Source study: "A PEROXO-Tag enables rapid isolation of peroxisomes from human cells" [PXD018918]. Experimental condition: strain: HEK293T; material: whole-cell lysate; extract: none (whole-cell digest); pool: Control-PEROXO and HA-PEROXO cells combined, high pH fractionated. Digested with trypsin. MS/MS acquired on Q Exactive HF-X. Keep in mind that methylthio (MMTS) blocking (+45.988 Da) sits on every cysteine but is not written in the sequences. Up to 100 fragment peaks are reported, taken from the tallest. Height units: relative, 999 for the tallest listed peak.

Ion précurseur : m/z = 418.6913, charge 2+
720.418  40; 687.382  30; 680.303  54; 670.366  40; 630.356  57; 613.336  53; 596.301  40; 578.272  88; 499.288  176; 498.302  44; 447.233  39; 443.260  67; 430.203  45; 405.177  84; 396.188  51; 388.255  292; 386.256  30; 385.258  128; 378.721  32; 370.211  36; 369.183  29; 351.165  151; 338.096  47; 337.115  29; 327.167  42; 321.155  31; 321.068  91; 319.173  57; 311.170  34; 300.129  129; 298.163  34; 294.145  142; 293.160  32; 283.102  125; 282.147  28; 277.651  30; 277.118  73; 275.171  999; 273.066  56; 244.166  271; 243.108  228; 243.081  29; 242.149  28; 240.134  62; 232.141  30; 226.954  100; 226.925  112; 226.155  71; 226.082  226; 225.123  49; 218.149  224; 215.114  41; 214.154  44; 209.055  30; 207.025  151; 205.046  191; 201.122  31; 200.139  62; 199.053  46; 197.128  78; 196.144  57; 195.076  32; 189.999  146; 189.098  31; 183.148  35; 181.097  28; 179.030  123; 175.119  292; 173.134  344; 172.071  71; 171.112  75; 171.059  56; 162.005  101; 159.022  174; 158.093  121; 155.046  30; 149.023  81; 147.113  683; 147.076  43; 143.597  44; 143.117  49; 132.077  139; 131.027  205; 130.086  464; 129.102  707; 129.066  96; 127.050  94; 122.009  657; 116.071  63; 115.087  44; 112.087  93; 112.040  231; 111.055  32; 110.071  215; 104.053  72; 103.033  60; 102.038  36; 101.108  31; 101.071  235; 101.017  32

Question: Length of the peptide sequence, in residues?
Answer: 8 amino acid residues.

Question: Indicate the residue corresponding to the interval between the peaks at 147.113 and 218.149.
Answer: A difference of 71.036 is observed; it matches alanine (A), residue mass 71.037.

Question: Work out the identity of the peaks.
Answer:
ion	m/z
y3	275.17
y1-H2O	129.10
y1	147.11
a1	122.01
y1-NH3	130.09
y4	388.26
imm(Q)	101.07
y2	218.15
y5-NH3	499.29
b2	207.03
internal GNQ	300.13
a2	179.03
b3	321.07
y2-H2O	200.14
y6	630.36
internal QIGA	370.21
y2-NH3	201.12
imm(K)	101.11
y7	687.38
internal IGA	242.15

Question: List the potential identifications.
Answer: CGNQIGAK (prob. 0.99)

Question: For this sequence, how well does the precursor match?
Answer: The computed m/z is 418.6913; the error is therefore 0.0 ppm.

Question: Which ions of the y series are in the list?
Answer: y1, y2, y3, y4, y6 and y7.